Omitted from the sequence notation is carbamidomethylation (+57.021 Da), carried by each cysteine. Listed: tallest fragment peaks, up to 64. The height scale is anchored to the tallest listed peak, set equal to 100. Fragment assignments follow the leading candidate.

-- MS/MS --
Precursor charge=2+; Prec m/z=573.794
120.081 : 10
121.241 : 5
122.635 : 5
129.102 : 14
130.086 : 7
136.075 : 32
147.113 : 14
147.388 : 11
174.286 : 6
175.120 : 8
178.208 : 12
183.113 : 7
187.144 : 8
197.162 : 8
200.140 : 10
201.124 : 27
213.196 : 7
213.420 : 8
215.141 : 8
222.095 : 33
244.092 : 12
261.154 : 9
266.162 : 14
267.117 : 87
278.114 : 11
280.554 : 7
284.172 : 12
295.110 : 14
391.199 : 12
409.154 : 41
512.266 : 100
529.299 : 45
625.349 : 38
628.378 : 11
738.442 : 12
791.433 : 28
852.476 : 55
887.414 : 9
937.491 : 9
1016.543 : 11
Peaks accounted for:
147.11 → y1+ +K
284.17 → y2+ +H
512.27 → y4+ +PM
625.35 → y5+ +L
852.48 → y7+ +NI
295.11 → b2+ +MY
409.15 → b3+ +N
129.10 → y1-H2O+
130.09 → y1-NH3+
266.16 → y2-H2O+
267.12 → a2+
278.11 → YN internal
391.20 → YNI internal
136.08 → imm. Y
Proposed sequence: MYNILPMHK
Confidence in the match: firm, 99%
Mods: none | Chemical formula: C52H83N13O12S2 | Bond coverage: 6 of 8 | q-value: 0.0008 | Source protein: Transmembrane GTPase Marf (LOC113504448, A0A7E5WP95) | Protein positions: 506-514 | Protein's organism: Trichoplusia ni | Precursor neutral mass: 1145.573 Da | Order not shown by the fragments: M1-Y2, P6-M7

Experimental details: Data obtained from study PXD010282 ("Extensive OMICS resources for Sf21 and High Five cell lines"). Species listed for the study: Spodoptera frugiperda and Trichoplusia ni. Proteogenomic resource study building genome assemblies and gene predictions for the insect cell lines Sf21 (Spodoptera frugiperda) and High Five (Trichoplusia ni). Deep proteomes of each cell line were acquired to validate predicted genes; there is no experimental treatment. The digest was prepared with trypsin. Processing: isotope clusters collapsed and converted to charge 1; other peaks left as measured.